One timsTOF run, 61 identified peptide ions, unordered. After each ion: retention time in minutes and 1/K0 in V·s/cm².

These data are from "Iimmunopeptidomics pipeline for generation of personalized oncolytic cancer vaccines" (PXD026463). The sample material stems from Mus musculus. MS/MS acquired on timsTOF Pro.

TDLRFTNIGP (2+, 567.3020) RT 20.8 min; 1/K0 = 0.908
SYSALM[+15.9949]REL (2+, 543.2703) RT 16.0 min; 1/K0 = 0.898
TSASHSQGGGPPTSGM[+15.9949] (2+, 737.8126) RT 3.3 min; 1/K0 = 0.982
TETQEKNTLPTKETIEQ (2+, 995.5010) RT 12.5 min; 1/K0 = 1.206
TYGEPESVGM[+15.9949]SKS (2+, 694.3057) RT 10.8 min; 1/K0 = 0.998
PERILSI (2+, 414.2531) RT 19.7 min; 1/K0 = 0.787
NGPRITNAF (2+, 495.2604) RT 15.2 min; 1/K0 = 0.842
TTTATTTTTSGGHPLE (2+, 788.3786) RT 10.9 min; 1/K0 = 1.072
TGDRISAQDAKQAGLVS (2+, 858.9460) RT 13.4 min; 1/K0 = 1.113
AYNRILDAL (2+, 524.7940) RT 21.8 min; 1/K0 = 0.892
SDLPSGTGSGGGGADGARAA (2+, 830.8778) RT 11.5 min; 1/K0 = 1.067
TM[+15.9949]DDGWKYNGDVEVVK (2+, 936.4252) RT 17.2 min; 1/K0 = 1.169
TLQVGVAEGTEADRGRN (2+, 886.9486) RT 12.8 min; 1/K0 = 1.224
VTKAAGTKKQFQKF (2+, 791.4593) RT 3.1 min; 1/K0 = 1.156
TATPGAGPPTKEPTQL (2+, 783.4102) RT 14.7 min; 1/K0 = 1.074
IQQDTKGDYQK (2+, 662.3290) RT 11.2 min; 1/K0 = 1.005
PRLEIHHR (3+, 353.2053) RT 10.5 min; 1/K0 = 0.724
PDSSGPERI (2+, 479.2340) RT 15.5 min; 1/K0 = 0.803
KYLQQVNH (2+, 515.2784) RT 8.3 min; 1/K0 = 0.871
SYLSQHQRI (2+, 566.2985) RT 10.5 min; 1/K0 = 0.950
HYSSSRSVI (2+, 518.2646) RT 8.6 min; 1/K0 = 0.874
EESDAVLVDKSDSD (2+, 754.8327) RT 17.6 min; 1/K0 = 1.033
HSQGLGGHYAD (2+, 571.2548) RT 4.0 min; 1/K0 = 0.889
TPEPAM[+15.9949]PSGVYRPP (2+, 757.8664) RT 15.2 min; 1/K0 = 1.037
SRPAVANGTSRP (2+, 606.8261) RT 3.3 min; 1/K0 = 0.940
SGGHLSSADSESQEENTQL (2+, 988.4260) RT 13.1 min; 1/K0 = 1.161
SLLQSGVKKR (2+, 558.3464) RT 3.2 min; 1/K0 = 0.934
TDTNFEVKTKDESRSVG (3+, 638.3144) RT 11.3 min; 1/K0 = 0.906
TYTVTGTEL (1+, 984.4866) RT 19.6 min; 1/K0 = 1.176
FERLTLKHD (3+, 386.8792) RT 10.8 min; 1/K0 = 0.760
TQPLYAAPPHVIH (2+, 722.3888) RT 16.2 min; 1/K0 = 1.078
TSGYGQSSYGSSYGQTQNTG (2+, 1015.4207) RT 13.8 min; 1/K0 = 1.181
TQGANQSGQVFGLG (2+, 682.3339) RT 20.8 min; 1/K0 = 0.971
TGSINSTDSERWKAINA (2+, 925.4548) RT 14.9 min; 1/K0 = 1.175
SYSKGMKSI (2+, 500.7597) RT 8.3 min; 1/K0 = 0.865
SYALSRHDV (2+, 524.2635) RT 10.2 min; 1/K0 = 0.905
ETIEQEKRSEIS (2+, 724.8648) RT 9.1 min; 1/K0 = 1.033
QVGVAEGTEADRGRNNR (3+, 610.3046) RT 11.1 min; 1/K0 = 0.904
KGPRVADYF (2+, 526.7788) RT 15.0 min; 1/K0 = 0.882
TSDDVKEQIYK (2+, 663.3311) RT 10.8 min; 1/K0 = 1.007
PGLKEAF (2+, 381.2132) RT 15.1 min; 1/K0 = 0.750
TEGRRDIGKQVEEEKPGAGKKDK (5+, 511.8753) RT 3.2 min; 1/K0 = 0.852
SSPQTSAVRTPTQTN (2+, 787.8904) RT 10.6 min; 1/K0 = 1.057
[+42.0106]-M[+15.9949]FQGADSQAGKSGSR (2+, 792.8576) RT 10.6 min; 1/K0 = 1.124
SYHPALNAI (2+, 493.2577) RT 16.4 min; 1/K0 = 0.850
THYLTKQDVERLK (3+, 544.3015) RT 11.1 min; 1/K0 = 0.869
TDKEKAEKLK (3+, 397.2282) RT 10.4 min; 1/K0 = 0.744
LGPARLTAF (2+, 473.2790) RT 19.8 min; 1/K0 = 0.805
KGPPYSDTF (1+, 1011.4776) RT 14.7 min; 1/K0 = 0.991
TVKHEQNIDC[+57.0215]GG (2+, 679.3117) RT 3.5 min; 1/K0 = 0.981
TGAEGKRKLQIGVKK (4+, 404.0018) RT 2.7 min; 1/K0 = 0.800
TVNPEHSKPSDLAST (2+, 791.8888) RT 11.3 min; 1/K0 = 1.079
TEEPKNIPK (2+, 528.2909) RT 8.4 min; 1/K0 = 0.865
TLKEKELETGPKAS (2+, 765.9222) RT 9.7 min; 1/K0 = 1.078
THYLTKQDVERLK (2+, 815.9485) RT 11.1 min; 1/K0 = 1.127
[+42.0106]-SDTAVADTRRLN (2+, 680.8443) RT 13.7 min; 1/K0 = 1.051
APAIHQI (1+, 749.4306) RT 15.7 min; 1/K0 = 1.057
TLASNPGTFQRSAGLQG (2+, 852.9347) RT 16.3 min; 1/K0 = 1.124
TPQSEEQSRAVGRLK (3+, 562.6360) RT 9.5 min; 1/K0 = 0.870
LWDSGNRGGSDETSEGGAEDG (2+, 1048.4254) RT 14.0 min; 1/K0 = 1.156
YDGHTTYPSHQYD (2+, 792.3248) RT 11.6 min; 1/K0 = 1.035